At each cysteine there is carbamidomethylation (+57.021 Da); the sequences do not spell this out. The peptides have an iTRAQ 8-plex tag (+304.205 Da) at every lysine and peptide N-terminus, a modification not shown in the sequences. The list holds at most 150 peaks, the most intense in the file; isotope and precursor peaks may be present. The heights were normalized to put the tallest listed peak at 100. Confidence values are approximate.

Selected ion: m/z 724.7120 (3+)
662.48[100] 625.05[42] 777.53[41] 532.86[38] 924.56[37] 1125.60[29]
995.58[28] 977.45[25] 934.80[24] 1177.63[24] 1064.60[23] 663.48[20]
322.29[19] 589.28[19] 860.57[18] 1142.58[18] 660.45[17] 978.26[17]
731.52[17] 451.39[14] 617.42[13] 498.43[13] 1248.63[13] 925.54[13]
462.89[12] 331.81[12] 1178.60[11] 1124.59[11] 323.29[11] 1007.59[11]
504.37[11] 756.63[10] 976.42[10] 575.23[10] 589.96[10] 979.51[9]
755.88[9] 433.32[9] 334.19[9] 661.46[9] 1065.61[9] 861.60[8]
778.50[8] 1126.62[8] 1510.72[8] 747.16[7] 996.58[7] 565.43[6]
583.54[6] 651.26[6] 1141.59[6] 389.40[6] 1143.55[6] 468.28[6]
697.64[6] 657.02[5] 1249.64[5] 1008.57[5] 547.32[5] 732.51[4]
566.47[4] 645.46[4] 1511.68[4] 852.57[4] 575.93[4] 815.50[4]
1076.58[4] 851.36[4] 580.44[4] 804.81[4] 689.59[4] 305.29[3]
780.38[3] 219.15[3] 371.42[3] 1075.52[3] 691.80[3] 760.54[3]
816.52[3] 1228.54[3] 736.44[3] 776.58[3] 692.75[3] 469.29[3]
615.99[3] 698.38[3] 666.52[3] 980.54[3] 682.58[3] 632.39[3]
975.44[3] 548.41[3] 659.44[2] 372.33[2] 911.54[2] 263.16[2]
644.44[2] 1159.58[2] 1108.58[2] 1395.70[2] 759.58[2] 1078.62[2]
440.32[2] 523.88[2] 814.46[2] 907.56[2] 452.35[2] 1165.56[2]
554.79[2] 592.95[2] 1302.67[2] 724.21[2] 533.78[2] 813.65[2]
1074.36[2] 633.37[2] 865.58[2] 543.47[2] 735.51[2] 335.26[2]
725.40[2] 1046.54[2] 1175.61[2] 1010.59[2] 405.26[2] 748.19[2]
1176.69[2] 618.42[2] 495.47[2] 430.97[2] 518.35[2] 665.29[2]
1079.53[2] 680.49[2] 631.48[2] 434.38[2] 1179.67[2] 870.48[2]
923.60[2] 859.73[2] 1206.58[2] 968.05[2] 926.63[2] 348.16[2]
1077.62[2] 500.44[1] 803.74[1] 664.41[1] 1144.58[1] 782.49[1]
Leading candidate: QNLAEM[Oxidation]GLAM[Oxidation]DPNK 99%
Chemical formula: C77[13C]14H154N24[15N]2O30S2; Error: -1.6 ppm; Matched intensity: 58%; Protein: Nucleolar protein 16 (Nop16, Q1RP77); Residues: 51-64; Observed mass: 2171.114 Da; Order not shown by the fragments: N2-L3
Ion assignments: 451.39: y1 +K, 565.43: y2 +N, 662.48: y3 +P, 331.81: y3(2+), 777.53: y4 +D, 924.56: y5 +M[Oxidation], 462.89: y5(2+), 995.58: y6 +A, 498.43: y6(2+), 1108.58: y7 +L, 583.54: y8(2+) +G, 657.02: y9(2+) +M[Oxidation], 433.32: b1 +Q, 660.45: b3 +NL, 731.52: b4 +A, 860.57: b5 +E, 1007.59: b6 +M[Oxidation], 504.37: b6(2+), 1064.60: b7 +G, 532.86: b7(2+), 1177.63: b8 +L, 589.28: b8(2+), 1248.63: b9 +A, 625.05: b9(2+), 1395.70: b10 +M[Oxidation], 698.38: b10(2+), 1510.72: b11 +D, 755.88: b11(2+), 644.44: y3-H2O, 645.46: y3-NH3, 759.58: y4-H2O, 907.56: y5-NH3, 632.39: a3, 434.38: b1 M+1, 452.35: y1 M+1, 661.46: b3 M+1, 663.48: y3 M+1, 732.51: b4 M+1, 778.50: y4 M+1, 925.54: y5 M+1, 996.58: y6 M+1, 1008.57: b6 M+1, 1065.61: b7 M+1, 1178.60: b8 M+1, 1249.64: b9 M+1, 1511.68: b11 M+1

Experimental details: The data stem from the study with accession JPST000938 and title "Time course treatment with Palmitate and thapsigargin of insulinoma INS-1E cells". organism=Rattus rattus. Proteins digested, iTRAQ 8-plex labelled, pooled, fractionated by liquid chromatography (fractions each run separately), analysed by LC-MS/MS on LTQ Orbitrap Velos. The sample: material: INS-1E insulinoma cells; strain: INS-1E. The digestion used trypsin. Tandem mass spectra were obtained on LTQ Orbitrap Velos by means of CID fragmentation. Fragment m/z values are accurate only to about 0.5.